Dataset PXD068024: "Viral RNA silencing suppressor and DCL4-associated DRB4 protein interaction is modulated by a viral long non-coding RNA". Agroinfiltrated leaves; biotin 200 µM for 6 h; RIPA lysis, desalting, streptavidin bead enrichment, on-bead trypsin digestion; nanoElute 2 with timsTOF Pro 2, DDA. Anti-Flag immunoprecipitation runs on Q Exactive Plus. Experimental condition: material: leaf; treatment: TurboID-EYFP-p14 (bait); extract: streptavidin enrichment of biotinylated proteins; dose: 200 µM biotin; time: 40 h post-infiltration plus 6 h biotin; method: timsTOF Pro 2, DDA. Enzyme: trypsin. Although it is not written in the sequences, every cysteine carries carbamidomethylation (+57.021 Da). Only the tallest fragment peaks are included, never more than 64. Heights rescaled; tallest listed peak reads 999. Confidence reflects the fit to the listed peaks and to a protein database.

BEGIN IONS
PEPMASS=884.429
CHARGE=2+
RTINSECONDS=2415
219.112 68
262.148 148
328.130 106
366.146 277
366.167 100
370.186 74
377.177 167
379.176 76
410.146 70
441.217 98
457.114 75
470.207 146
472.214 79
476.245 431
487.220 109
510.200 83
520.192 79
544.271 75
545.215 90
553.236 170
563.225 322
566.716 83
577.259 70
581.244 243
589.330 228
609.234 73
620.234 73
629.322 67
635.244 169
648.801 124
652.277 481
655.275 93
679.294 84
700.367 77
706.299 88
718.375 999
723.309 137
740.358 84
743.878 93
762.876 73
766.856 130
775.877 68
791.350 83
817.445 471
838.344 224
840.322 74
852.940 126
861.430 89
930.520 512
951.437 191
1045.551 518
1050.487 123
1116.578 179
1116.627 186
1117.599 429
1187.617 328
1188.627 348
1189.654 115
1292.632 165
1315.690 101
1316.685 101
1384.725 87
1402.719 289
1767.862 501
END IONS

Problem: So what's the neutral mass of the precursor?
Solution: 1766.843 Da, where the mass equals 2 times (m/z − 1.00728).

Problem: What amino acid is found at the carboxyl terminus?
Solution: Arginine (R).

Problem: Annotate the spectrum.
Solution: 262.148 (y2 +SR), 377.177 (y3 +D), 476.245 (y4 +V), 589.330 (y5 +L), 718.375 (y6 +E), 817.445 (y7 +V), 930.520 (y8 +L), 1045.551 (y9 +D), 1116.578 (y10 +A), 1187.617 (y11 +A), 1315.690 (y12 +Q), 1402.719 (y13 +S), 219.112 (b2 +AF), 366.146 (b3 +M[Oxidation]), 581.244 (b5 +SQ), 652.277 (b6 +A), 723.309 (b7 +A), 838.344 (b8 +D), 951.437 (b9 +L), 1050.487 (b10 +V), 1292.632 (b12 +EL), 700.367 (y6-H2O), 1384.725 (y13-H2O), 766.856 (y14-NH3^2+), 563.225 (b5-H2O), 635.244 (b6-NH3), 706.299 (b7-NH3), 1767.862 (p), 510.200 (int. FM[Oxidation]SQ), 1188.627 (y11 M+1), 1316.685 (y12 M+1)

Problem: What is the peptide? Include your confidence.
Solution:
- AFM[Oxidation]SQAADLVELVDSR | very high